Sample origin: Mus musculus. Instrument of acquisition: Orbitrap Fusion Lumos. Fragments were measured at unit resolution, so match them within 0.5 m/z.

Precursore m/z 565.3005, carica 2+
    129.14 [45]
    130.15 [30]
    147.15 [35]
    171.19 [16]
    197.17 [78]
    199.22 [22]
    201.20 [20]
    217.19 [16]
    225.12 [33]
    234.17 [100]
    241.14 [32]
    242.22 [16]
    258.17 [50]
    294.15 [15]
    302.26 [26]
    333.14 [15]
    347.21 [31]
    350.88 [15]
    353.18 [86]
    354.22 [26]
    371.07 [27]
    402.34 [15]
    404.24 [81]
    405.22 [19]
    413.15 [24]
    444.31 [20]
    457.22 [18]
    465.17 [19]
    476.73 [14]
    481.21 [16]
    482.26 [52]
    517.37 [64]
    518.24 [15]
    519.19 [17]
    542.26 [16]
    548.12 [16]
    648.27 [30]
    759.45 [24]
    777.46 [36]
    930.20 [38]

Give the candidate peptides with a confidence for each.
[-17.0265]-QLQEMLGLSK
ID confidence: high
Other contenders: none close

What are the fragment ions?
234.17 (y2), 353.18 (b3), 404.24 (y4), 197.17 (a2), 517.37 (y5), 482.26 (b4), 129.14 (y1-H2O), 777.46 (y7), 147.15 (y1), 225.12 (b2), 347.21 (y3), 648.27 (y6), 354.22 (b3 isotope), 759.45 (y7-H2O), 444.31 (y8-H2O++), 405.22 (y4 isotope), 465.17 (b4-NH3), 217.19 (y2-NH3), 518.24 (y5 isotope)